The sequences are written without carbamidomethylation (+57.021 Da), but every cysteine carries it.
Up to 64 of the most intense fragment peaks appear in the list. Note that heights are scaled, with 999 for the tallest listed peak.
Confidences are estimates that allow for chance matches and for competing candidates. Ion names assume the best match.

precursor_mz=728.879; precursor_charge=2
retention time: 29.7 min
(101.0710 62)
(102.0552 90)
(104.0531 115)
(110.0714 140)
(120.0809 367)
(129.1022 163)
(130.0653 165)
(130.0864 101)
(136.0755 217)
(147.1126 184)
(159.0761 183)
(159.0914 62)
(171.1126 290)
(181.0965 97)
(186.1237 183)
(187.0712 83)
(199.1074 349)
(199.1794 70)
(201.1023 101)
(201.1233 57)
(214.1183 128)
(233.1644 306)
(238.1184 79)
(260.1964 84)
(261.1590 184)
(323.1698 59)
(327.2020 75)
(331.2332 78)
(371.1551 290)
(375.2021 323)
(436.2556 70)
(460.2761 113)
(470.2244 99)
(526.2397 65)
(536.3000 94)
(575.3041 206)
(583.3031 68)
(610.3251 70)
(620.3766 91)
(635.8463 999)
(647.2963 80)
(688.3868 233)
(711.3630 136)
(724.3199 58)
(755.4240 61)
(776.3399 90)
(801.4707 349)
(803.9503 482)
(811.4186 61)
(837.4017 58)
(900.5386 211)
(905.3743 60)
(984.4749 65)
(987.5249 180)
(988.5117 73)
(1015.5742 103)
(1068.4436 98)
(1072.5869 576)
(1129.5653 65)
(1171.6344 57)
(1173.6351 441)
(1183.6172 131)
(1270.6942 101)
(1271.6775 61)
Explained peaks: y1 +K 147.1126 | y2 +L 260.1964 | y3 +A 331.2332 | y4 +E 460.2761 | y5 +D 575.3041 | y6 +L 688.3868 | y7 +L 801.4707 | y8 +V 900.5386 | y9 +D 1015.5742 | y10 +G 1072.5869 | y11 +T 1173.6351 | y12 +P 1270.6942 | y12^2+ 635.8463 | b2 +DA 187.0712 | y1-H2O 129.1022 | y1-NH3 130.0864 | a2 159.0761 | int. PTGD 371.1551 | int. PTGDV 470.2244 | immonium E 102.0552
First choice: DAPTGDVLLDEALK
Probability correct: 99%
Formula: C63H105N15O24 | Share of listed intensity explained: 45% | Backbone bonds with an ion: 12 of 13 | Taxon: Homo sapiens | Precursor neutral mass: 1455.743 Da | Stretches of unproven order: D1-A2

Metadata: The sample under study is from Homo sapiens. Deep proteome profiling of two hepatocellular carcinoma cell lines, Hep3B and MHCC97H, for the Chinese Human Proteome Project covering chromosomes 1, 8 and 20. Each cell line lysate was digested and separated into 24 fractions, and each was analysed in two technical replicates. Recorded for this sample: run type: fraction series; strain: Hep3B; material: cells; health: hepatocellular carcinoma; method: Q Exactive, data-dependent LC-MS/MS; fraction: fraction 21. For these spectra the fragmentation method was HCD.